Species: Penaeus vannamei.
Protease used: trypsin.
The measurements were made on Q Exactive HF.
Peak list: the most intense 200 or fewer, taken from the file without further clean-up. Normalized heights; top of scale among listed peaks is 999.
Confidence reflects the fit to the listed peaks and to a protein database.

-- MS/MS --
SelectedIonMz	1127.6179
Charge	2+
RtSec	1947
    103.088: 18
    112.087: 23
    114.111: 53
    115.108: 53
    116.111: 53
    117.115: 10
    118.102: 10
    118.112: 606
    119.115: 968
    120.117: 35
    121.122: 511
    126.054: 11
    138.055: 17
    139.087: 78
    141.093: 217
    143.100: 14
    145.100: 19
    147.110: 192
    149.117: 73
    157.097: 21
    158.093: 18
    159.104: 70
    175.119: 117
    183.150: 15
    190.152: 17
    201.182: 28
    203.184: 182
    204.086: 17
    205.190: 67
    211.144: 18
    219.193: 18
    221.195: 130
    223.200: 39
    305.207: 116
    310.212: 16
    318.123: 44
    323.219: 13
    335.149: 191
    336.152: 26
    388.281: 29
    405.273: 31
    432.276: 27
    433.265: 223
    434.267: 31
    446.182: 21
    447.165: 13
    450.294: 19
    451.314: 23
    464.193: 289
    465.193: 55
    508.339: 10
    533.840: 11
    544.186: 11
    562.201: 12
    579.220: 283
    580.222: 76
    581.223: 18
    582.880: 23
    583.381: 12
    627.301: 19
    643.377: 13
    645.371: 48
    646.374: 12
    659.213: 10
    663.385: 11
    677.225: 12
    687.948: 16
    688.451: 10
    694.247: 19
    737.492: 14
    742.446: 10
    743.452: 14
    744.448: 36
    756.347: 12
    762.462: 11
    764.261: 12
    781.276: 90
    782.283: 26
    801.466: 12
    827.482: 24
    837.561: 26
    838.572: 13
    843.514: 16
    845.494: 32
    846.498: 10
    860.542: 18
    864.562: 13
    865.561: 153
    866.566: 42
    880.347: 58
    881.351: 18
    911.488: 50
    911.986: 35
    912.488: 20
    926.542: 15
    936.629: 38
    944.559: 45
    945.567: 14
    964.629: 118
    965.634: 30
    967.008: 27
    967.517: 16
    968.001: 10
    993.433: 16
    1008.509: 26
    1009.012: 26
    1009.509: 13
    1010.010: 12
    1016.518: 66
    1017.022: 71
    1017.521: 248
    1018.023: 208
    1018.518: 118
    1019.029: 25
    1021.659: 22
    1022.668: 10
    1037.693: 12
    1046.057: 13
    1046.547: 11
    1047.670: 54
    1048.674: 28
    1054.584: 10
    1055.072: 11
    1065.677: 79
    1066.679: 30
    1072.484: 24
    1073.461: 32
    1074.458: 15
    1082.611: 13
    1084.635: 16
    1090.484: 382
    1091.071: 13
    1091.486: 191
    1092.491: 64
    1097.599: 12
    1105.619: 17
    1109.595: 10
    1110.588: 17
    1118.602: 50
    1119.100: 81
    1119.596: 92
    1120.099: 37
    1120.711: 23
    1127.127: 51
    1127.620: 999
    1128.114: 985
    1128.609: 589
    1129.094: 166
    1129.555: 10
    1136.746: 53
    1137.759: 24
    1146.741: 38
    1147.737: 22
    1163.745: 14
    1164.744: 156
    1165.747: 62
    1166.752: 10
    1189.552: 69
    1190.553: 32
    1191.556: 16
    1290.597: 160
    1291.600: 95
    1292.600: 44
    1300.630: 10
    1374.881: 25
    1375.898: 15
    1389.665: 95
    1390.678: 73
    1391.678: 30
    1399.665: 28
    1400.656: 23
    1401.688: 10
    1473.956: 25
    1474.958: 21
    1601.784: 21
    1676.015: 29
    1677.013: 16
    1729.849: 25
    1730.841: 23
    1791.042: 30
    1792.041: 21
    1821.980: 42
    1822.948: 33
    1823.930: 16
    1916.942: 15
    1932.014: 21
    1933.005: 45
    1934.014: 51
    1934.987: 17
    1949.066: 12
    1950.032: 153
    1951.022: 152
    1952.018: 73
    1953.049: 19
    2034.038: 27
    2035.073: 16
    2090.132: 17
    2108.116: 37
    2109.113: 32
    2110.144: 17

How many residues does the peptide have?
The peptide has 14 residues.

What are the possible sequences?
(itraq8)-QK(itraq8)VTVPIVSDDEC(cam)R [0.99]

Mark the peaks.
112.087 -> immonium R-NH3; 114.111 -> reporter ion; 115.108 -> reporter ion; 116.111 -> reporter ion; 117.115 -> reporter ion; 118.102 -> reporter ion; 118.112 -> reporter ion; 119.115 -> reporter ion; 120.117 -> reporter ion; 121.122 -> reporter ion; 158.093 -> y1-NH3+; 175.119 -> y1+; 183.150 -> internal PI-CO; 211.144 -> internal PI; 310.212 -> internal VPI; 318.123 -> y2-NH3+; 335.149 -> y2+; 336.152 -> y2+ iso1; 405.273 -> a1+; 433.265 -> b1+; 434.267 -> b1+ iso1; 446.182 -> y3-H2O+; 447.165 -> y3-NH3+; 464.193 -> y3+; 465.193 -> y3+ iso1; 562.201 -> y4-NH3+; 579.220 -> y4+; 580.222 -> y4+ iso1; 581.223 -> y4+ iso2; 627.301 -> internal PIVSDD; 677.225 -> y5-NH3+; 687.948 -> b7++; 688.451 -> b7++ iso1; 694.247 -> y5+; 737.492 -> b8++; 764.261 -> y6-NH3+; 781.276 -> y6+; 782.283 -> y6+ iso1; 865.561 -> b2+; 866.566 -> b2+ iso1; 880.347 -> y7+; 881.351 -> y7+ iso1; 911.488 -> y13++; 911.986 -> y13++ iso1; 912.488 -> y13++ iso2; 936.629 -> a3+; 964.629 -> b3+; 965.634 -> b3+ iso1; 993.433 -> y8+; 1037.693 -> a4+; 1047.670 -> b4-H2O+; 1048.674 -> b4-H2O+ iso1; 1065.677 -> b4+; 1066.679 -> b4+ iso1; 1072.484 -> y9-H2O+; 1073.461 -> y9-NH3+; 1074.458 -> y9-NH3+ iso1; 1090.484 -> y9+; 1091.486 -> y9+ iso1; 1092.491 -> y9+ iso2; 1118.602 -> precursor-H2O++; 1119.100 -> precursor-NH3++; 1119.596 -> precursor-NH3++ iso1; 1120.099 -> precursor-NH3++ iso2; 1127.620 -> precursor++; 1128.114 -> precursor++ iso1; 1128.609 -> precursor++ iso2; 1146.741 -> b5-H2O+; 1147.737 -> b5-H2O+ iso1; 1164.744 -> b5+; 1165.747 -> b5+ iso1; 1166.752 -> b5+ iso2; 1189.552 -> y10+; 1190.553 -> y10+ iso1; 1191.556 -> y10+ iso2; 1290.597 -> y11+; 1291.600 -> y11+ iso1; 1292.600 -> y11+ iso2; 1374.881 -> b7+; 1389.665 -> y12+; 1390.678 -> y12+ iso1; 1391.678 -> y12+ iso2; 1473.956 -> b8+; 1474.958 -> b8+ iso1; 1676.015 -> b10+; 1677.013 -> b10+ iso1; 1791.042 -> b11+; 1792.041 -> b11+ iso1; 1821.980 -> y13+

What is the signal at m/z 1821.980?
m/z 1821.980 is assigned as y13+, that is, the last 13 residues (KVTVPIVSDDECR), charge 1+.

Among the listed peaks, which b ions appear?
b1, b2, b3, b4, b5, b7, b8, b10 and b11.

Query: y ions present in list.
y1, y2, y3, y4, y5, y6, y7, y8, y9, y10, y11, y12 and y13.

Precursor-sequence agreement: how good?
The theoretical m/z is 1127.6197, which gives an error of -1.6 ppm.